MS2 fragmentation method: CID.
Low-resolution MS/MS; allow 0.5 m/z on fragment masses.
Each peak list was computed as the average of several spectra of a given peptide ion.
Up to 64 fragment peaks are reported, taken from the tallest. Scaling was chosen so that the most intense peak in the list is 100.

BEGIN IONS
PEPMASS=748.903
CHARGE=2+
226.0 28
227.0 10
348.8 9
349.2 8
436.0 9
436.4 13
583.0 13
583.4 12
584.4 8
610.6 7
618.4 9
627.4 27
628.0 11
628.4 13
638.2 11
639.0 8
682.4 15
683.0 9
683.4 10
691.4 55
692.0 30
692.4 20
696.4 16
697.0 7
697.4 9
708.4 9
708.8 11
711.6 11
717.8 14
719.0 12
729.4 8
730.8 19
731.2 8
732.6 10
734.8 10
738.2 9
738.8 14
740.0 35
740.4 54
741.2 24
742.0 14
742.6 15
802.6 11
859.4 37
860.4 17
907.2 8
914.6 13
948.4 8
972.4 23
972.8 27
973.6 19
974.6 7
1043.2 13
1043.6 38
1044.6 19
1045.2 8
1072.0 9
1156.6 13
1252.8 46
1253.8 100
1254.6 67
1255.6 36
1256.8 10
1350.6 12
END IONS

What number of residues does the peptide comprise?
The peptide is 13 residues long.

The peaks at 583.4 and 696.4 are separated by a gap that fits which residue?
Delta = 113.0; match: leucine or isoleucine (L/I) (residue mass 113.1).

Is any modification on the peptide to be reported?
The answer is no.

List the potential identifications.
DKPLALYIFSSDK
Assignment confidence: 99%

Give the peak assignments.
mz,ion
1253.8,y(11)
691.4,y(12) 2+
1043.6,y(9)
859.4,y(7)
740.0,p-H2O 2+
627.4,y(11) 2+
972.4,y(8)
860.4,y(7) isotope
696.4,y(6)
914.6,b(8)
1156.6,y(10)
436.4,y(4) or b(4)-H2O
583.4,y(5)
1350.6,b(12)
618.4,b(11) 2+ or y(11)-H2O 2+
348.8,y(6) 2+
349.2,y(3)
610.6,a(6)

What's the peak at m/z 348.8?
The annotation at m/z 348.8 is y(6) 2+, which stands for the last 6 residues (IFSSDK), charge 2+.

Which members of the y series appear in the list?
y3, y5, y6, y7, y8, y9, y10, y11 and y12.